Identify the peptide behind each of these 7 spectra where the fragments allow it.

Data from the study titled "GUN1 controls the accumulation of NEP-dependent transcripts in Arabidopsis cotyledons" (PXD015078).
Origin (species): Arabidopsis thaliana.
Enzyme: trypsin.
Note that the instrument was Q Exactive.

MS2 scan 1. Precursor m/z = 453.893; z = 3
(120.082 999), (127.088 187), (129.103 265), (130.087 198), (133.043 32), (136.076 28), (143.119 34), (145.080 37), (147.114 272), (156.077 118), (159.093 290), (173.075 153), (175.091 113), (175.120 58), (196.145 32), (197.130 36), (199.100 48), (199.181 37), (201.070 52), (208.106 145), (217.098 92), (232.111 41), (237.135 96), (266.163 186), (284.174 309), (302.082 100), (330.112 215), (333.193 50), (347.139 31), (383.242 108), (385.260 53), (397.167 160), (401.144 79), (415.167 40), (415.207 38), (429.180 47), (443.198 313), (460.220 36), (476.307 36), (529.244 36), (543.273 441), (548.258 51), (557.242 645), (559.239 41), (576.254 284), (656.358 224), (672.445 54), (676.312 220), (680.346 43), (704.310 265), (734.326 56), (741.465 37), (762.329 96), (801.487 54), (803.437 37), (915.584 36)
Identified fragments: 120.082 = immonium F, 129.103 = y1-H2O, 130.087 = y1-NH3, 133.043 = immonium C(cam), 147.114 = y1, 201.070 = b2-H2O, 237.135 = VH internal, 266.163 = y2-H2O, 284.174 = y2, 330.112 = b3, 383.242 = y3, 397.167 = C[+57.0215]VH internal, 443.198 = b4, 529.244 = a5, 543.273 = y4, 557.242 = b5, 656.358 = y5, 676.312 = a6, 704.310 = b6
Call: M[+15.9949]AE[-18.0106]INFLC[+57.0215]VHK
Probability: 70%
Runners-up: anything else - 30%
Observed mass: 1358.657 Da

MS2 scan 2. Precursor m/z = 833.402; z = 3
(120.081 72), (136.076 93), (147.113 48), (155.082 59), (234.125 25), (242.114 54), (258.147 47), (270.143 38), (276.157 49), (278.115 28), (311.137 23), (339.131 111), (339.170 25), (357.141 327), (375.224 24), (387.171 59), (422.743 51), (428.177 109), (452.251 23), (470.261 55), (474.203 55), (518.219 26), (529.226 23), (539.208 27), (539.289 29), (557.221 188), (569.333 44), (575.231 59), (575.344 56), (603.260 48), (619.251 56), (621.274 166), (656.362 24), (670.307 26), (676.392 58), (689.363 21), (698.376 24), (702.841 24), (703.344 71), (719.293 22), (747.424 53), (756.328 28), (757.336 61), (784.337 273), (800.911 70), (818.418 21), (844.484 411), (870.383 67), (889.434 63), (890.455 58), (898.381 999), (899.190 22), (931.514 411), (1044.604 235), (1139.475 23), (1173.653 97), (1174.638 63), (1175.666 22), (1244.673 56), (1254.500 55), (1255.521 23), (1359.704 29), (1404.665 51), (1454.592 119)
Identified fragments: 120.081 = immonium F, 136.076 = immonium Y, 147.113 = y1, 155.082 = PG internal, 242.114 = PGS internal, 258.147 = y2-H2O, 276.157 = y2, 278.115 = YN internal, 357.141 = PGSD internal, 375.224 = y3, 387.171 = b4, 422.743 = y8^2+, 428.177 = PGSDA internal, 470.261 = PATSL internal, 474.203 = b5, 557.221 = PGSDAE internal, 569.333 = PATSLV internal, 575.344 = y5, 603.260 = b6-H2O, 621.274 = b6, 676.392 = y6, 747.424 = y7, 784.337 = b7, 800.911 = y16^2+, 844.484 = y8, 870.383 = a8, 898.381 = b8, 931.514 = y9, 1044.604 = y10, 1139.475 = b11, 1173.653 = y11, 1244.673 = y12, 1254.500 = b12, 1359.704 = y13, 1454.592 = b14
Call: M[+15.9949]S[-18.0106]VASFYNPGSDAEISPATSLVEK
Probability: 75%
Runners-up: M[+15.9949]SVAS[-18.0106]FYNPGSDAEISPATSLVEK - 15%; anything else - 10%
Observed mass: 2497.184 Da

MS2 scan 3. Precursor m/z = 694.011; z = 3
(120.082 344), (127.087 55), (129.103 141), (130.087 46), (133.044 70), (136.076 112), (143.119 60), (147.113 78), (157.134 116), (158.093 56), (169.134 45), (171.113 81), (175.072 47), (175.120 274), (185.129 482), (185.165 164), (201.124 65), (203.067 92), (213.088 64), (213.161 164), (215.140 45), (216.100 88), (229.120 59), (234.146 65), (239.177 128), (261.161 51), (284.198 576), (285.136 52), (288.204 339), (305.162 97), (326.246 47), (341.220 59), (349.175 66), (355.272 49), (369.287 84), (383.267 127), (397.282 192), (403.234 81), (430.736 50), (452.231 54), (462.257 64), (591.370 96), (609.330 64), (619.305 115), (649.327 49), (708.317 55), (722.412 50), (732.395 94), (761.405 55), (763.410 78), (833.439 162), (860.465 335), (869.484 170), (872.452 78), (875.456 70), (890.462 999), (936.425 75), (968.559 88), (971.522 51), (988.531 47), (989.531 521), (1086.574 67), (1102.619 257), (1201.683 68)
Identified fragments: 120.082 = immonium F, 133.044 = immonium C(cam), 158.093 = y1-NH3, 175.120 = y1, 430.736 = y8^2+, 591.370 = y5, 708.317 = b6, 763.410 = y7, 860.465 = y8, 936.425 = b8
Call: [+27.9949]-VC[+57.0215]PSHVLDFHPGDAFVVR
Probability: 25%
Runners-up: VC[+57.0215]PS[+27.9949]HVLDFHPGDAFVVR - 10%; anything else - 65%
Observed mass: 2079.011 Da

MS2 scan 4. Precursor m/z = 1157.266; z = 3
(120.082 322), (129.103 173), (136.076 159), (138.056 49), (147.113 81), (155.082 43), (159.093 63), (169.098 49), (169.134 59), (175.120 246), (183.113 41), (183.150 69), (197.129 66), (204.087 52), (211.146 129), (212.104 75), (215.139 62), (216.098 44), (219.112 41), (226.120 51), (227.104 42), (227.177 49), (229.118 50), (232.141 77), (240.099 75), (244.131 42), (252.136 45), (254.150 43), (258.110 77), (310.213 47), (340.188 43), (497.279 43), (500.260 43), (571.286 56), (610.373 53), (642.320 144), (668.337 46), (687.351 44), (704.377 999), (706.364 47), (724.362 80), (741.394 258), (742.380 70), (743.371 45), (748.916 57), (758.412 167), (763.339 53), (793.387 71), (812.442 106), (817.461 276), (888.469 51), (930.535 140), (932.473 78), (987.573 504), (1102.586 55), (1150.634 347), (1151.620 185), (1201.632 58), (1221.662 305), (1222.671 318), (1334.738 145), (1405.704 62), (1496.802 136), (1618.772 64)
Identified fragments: 120.082 = immonium F, 136.076 = immonium Y, 175.120 = y1, 183.150 = IP-CO internal, 211.146 = IP internal, 216.098 = TN internal, 227.104 = PE internal, 227.177 = LI internal, 229.118 = VE internal, 232.141 = y2, 340.188 = IPE internal, 571.286 = b7, 642.320 = b8, 687.351 = y6-NH3, 704.377 = y6, 724.362 = b9-NH3, 741.394 = b9, 812.442 = b10, 817.461 = y7, 930.535 = y8, 987.573 = y9, 1150.634 = y10, 1221.662 = y11, 1222.671 = y11 M+1, 1334.738 = y12
Call: AGGVTNAAVASNLM[+15.9949]ETVESSDLIAYGLIPEFVGR picked at isotope +2
Probability: 85%
Runners-up: anything else - 15%
Elemental formula: C151H243N39O52S
Calculated monoisotopic mass: 3466.7290 Da
Backbone bonds with an ion: 13 of 33
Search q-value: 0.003
Observed mass: 3468.776 Da (M+2 peak)

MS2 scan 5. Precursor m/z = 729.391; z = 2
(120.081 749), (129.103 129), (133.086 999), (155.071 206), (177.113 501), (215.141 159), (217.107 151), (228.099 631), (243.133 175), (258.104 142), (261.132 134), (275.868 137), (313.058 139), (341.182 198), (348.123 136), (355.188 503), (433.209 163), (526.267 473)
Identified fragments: 228.099 = b3, 341.182 = b4, 348.123 = AEM[+15.9949] internal, 526.267 = b6
Call: [+27.9949]-GAALNAVQIAEM[+15.9949]LL
Probability: 40%
Runners-up: anything else - 60%
Observed mass: 1456.767 Da

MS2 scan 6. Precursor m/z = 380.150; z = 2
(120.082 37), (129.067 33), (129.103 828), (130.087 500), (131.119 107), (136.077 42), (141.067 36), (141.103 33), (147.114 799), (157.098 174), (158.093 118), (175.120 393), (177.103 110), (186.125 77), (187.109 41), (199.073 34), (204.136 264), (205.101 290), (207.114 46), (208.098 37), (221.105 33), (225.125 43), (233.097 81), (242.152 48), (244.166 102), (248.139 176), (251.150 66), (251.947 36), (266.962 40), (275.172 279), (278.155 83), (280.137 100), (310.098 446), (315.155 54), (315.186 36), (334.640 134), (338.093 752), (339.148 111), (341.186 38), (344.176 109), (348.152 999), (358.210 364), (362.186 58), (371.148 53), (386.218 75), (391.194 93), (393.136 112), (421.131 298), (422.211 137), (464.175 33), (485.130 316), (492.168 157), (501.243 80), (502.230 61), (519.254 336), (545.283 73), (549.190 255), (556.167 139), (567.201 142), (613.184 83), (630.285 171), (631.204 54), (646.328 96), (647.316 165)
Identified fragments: 129.103 = y1-H2O, 130.087 = y1-NH3, 147.114 = y1, 186.125 = y2-H2O, 187.109 = y2-NH3, 204.136 = y2, 248.139 = y5-CH4SO^2+, 275.172 = y3, 280.137 = y5^2+, 310.098 = a3, 338.093 = b3, 348.152 = precursor-CH4SO^2+, 358.210 = y4-CH4SO, 371.148 = precursor-H2O^2+, 421.131 = b4-CH4SO, 422.211 = y4, 485.130 = b4, 492.168 = b5-CH4SO, 549.190 = b6-CH4SO, 556.167 = b5, 613.184 = b6
Call: C[+39.9949]GHM[+15.9949]AGK
Probability: 55%
Runners-up: anything else - 45%
Observed mass: 758.285 Da

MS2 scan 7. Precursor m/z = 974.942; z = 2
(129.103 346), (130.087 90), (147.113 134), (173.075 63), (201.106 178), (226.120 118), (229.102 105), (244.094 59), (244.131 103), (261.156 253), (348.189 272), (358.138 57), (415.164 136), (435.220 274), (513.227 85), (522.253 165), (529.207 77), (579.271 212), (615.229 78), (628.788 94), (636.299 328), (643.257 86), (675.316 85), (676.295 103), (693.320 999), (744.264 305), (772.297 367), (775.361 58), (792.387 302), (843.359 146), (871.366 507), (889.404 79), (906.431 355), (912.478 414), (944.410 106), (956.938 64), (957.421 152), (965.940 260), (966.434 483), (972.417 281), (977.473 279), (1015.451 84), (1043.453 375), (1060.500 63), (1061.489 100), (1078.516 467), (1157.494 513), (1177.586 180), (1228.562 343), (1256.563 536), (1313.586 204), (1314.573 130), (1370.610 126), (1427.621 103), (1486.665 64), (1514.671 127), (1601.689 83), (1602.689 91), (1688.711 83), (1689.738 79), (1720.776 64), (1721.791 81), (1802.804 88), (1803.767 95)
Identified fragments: 129.103 = y1-H2O, 130.087 = y1-NH3, 147.113 = y1, 229.102 = b2-H2O, 244.094 = NE internal, 244.131 = y2-NH3, 261.156 = y2, 348.189 = y3, 358.138 = NNE internal, 415.164 = b4, 435.220 = y4, 522.253 = y5, 529.207 = b5, 579.271 = y6, 636.299 = y7, 643.257 = b6, 675.316 = y8-H2O, 676.295 = y8-NH3, 693.320 = y8, 772.297 = b7, 775.361 = y9-NH3, 792.387 = y9, 871.366 = b8, 889.404 = y10-NH3, 906.431 = y10, 965.940 = precursor-H2O^2+, 966.434 = precursor-NH3^2+, 972.417 = b9, 977.473 = y11, 1015.451 = a10, 1043.453 = b10, 1060.500 = y12-H2O, 1061.489 = y12-NH3, 1078.516 = y12, 1157.494 = b11, 1177.586 = y13, 1228.562 = a12, 1256.563 = b12, 1313.586 = b13, 1370.610 = b14, 1427.621 = b15, 1486.665 = a16, 1514.671 = b16, 1601.689 = b17, 1602.689 = b17 M+1, 1688.711 = b18
Call: M[+15.9949]VGE[-18.0106]NNEVTANVGGGSSSNK
Probability: 60%
Runners-up: anything else - 40%
Observed mass: 1947.869 Da